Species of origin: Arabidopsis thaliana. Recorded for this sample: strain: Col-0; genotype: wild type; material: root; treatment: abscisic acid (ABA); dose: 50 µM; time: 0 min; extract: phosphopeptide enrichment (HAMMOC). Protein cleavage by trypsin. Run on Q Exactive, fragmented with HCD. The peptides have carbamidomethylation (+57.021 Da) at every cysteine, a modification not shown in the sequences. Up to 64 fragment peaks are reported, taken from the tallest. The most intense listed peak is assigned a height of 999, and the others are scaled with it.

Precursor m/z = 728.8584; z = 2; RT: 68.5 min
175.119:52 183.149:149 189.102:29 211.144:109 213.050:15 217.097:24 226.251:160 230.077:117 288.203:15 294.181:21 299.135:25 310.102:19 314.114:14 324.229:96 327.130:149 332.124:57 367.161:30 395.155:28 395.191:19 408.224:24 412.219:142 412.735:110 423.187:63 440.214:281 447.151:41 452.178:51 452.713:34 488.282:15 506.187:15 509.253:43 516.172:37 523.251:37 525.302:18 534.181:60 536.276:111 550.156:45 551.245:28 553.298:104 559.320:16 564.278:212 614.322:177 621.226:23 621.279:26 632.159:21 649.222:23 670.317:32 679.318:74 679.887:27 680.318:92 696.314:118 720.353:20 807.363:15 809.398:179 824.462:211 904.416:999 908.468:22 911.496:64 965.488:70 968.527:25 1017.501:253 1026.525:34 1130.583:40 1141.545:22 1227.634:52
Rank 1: DNPILPQDPYER
Match probability: 99%
Other possibilities: n/a
Mods: none
Calculated monoisotopic mass: 1455.6994 Da
Matched intensity: 63%
Bonds covered: 7 of 11
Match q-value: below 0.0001
Precursor neutral mass: 1455.702 Da
Residues whose order the peaks leave open: D1-N2, Q7-D8, P9-E11
Assignments:
175.119 52 y1
183.149 149 internal-PI-CO
189.102 29 none
211.144 109 internal-PI
213.050 15 b2-NH3
217.097 24 none
226.251 160 none
230.077 117 b2
288.203 15 none
294.181 21 none
299.135 25 a3
310.102 19 b3-NH3
314.114 14 none
324.229 96 internal-PIL
327.130 149 b3
332.124 57 none
367.161 30 none
395.155 28 none
395.191 19 none
408.224 24 none
412.219 142 a4
412.735 110 none
423.187 63 b4-NH3
440.214 281 b4
447.151 41 none
452.178 51 none
452.713 34 y7^2+
488.282 15 none
506.187 15 none
509.253 43 y8^2+
516.172 37 none
523.251 37 none
525.302 18 a5
534.181 60 none
536.276 111 b5-NH3
550.156 45 none
551.245 28 none
553.298 104 b5
559.320 16 none
564.278 212 y4
614.322 177 y10^2+
621.226 23 none
621.279 26 none
632.159 21 none
649.222 23 none
670.317 32 none
679.318 74 none
679.887 27 none
680.318 92 none
696.314 118 none
720.353 20 none
807.363 15 y6
809.398 179 none
824.462 211 none
904.416 999 y7
908.468 22 none
911.496 64 none
965.488 70 none
968.527 25 none
1017.501 253 y8
1026.525 34 none
1130.583 40 y9
1141.545 22 none
1227.634 52 y10